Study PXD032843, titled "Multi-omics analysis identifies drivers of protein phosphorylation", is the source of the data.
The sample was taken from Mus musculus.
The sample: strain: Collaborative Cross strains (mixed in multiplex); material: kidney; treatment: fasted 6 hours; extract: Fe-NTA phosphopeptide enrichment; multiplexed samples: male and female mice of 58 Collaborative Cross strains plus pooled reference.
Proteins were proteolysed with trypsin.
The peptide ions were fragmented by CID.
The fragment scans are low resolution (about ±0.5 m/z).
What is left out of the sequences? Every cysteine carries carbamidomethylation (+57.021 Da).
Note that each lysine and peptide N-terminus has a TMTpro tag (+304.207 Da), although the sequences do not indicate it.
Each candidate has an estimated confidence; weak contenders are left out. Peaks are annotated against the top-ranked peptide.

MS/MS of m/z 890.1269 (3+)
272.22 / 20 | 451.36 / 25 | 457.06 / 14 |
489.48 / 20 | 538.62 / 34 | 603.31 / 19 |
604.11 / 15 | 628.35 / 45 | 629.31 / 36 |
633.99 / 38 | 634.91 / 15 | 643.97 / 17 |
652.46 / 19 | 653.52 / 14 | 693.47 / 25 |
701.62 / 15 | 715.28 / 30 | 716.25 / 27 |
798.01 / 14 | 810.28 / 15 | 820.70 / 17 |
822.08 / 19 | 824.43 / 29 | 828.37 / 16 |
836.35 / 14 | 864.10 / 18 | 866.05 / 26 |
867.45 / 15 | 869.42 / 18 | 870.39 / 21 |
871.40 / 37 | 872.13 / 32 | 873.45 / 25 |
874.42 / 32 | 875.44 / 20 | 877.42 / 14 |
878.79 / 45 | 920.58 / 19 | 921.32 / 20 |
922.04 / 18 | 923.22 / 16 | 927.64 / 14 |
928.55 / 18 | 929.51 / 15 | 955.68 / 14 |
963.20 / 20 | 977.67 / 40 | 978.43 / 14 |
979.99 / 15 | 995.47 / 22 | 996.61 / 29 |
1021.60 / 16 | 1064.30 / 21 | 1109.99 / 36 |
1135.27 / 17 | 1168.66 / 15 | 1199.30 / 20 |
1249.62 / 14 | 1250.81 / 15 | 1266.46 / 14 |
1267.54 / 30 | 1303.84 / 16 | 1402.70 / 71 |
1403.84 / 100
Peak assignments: 272.22 -> y2, 457.06 -> y4, 628.35 -> y6, 715.28 -> y7, 828.37 -> y8, 927.64 -> y9, 633.99 -> y12++, 1402.70 -> b10, 871.40 -> b13++, 921.32 -> b14++, 977.67 -> b15++, 1135.27 -> b19++, 1199.30 -> b20++, 693.47 -> b4-H3PO4, 701.62 -> b11-H3PO4++, 928.55 -> b15-H3PO4++
Peptide: TAS[Phospho]FGNILDVPEIVISGNGQPR
Est. probability: 0.60
Other candidates: T[Phospho]ASFGNILDVPEIVISGNGQPR 0.40
Localization is not certain.
Source protein: Mitogen-activated protein kinase kinase kinase 7 (Map3k7, Q923A8); Species: Mus musculus; Precursor neutral mass: 2667.359 Da